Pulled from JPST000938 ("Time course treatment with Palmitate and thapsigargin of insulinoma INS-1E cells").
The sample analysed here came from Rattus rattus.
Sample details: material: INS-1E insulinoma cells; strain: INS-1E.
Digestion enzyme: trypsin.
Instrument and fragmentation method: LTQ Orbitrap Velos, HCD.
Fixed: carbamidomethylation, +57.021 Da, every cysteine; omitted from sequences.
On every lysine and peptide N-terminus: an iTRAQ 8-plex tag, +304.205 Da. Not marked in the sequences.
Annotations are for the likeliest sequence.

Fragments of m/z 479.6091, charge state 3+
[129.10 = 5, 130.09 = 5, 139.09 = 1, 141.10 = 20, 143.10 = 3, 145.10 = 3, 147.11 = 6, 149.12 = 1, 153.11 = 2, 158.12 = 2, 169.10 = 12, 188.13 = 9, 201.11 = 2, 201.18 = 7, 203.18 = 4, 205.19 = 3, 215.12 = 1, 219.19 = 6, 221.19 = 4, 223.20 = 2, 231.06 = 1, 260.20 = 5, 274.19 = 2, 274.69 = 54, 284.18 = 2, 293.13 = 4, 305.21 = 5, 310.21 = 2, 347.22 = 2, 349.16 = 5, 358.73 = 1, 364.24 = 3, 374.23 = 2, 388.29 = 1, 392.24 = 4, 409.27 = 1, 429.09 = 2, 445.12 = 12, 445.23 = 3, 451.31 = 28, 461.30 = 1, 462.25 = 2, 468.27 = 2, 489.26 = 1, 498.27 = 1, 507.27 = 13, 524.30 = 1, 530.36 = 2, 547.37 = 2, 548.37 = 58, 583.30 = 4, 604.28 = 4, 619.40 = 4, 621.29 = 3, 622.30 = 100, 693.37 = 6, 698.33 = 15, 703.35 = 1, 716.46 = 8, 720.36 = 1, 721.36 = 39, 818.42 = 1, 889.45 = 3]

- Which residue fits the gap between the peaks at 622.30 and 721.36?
  The gap is 99.06, which matches valine (V), residue mass 99.07.

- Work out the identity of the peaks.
  141.10 = int. PA-CO, 169.10 = int. PA, 231.06 = int. DD, 274.69 = y2++, 305.21 = whole tag, 310.21 = y3++, 358.73 = y4++, 364.24 = a1, 392.24 = b1, 451.31 = y1, 489.26 = b2-H2O, 507.27 = b2, 530.36 = y2-H2O, 548.37 = y2, 604.28 = b3-H2O, 619.40 = y3, 622.30 = b3, 693.37 = a4, 703.35 = b4-H2O, 716.46 = y4, 721.36 = b4, 818.42 = b5, 889.45 = b6

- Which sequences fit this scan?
  SDDVPAPK, probability 99%

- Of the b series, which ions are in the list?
  b1, b2, b3, b4, b5 and b6.

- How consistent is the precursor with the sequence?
  The expected m/z is 479.6117, making the error -5.4 ppm.

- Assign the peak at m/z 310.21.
  The ion y3++ accounts for m/z 310.21: the last 3 residues (APK), charge 2+.